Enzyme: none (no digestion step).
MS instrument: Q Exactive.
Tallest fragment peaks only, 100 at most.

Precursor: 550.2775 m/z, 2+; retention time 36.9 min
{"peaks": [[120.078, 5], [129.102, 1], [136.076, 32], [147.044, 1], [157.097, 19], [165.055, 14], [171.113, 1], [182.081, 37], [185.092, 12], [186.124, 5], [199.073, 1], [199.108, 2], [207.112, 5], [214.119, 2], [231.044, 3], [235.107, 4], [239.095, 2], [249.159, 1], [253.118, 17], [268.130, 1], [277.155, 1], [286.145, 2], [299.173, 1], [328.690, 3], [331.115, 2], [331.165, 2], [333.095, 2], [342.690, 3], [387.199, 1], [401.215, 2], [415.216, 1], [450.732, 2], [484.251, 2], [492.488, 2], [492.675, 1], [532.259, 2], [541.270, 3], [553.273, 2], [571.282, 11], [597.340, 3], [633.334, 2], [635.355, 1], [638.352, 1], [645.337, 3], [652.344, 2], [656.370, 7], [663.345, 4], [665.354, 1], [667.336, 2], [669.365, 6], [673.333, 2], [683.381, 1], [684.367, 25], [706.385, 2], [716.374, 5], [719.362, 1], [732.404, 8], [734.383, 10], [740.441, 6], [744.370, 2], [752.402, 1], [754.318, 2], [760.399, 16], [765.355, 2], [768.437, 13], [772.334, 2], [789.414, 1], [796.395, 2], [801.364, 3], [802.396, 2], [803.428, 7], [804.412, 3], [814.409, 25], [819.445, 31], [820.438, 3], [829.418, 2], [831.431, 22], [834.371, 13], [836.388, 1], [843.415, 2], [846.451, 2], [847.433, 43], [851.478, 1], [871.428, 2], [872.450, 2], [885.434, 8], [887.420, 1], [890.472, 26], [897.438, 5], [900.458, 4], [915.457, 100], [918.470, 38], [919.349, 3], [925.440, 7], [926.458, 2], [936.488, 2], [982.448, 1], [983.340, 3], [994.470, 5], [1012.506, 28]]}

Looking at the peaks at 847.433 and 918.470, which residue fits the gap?
The residue matching the gap of 71.037 is alanine (A), residue mass 71.037.

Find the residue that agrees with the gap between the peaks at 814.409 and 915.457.
A difference of 101.048 is observed; it matches threonine (T), residue mass 101.048.

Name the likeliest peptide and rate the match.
{"SPTERLYAY": "very high"}

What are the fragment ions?
y1 182.081, y2 253.118, y6 814.409, y7 915.457, y8 1012.506, b2 185.092, b5 571.282, b6 684.367, b6 2+ 342.690, b7 847.433, b8 918.470, y2-H2O 235.107, y6-H2O 796.395, y7-H2O 897.438, b3-H2O 268.130, b5-H2O 553.273, b6-NH3 667.336, b7-H2O 829.418, b7-H2O 2+ 415.216, b8-H2O 900.458, b8-H2O 2+ 450.732, a2 157.097, a6 656.370, a8 890.472, parent-H2O 2+ 541.270, PT-CO internal 171.113, PT internal 199.108, LY-CO internal 249.159, LY internal 277.155, TER internal 387.199, PTER internal 484.251, PTERL internal 597.340, PTERLY internal 760.399, imm Y 136.076

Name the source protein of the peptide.
Dipeptidyl peptidase 3 (DPP3, Q9NY33), residues 27 to 35.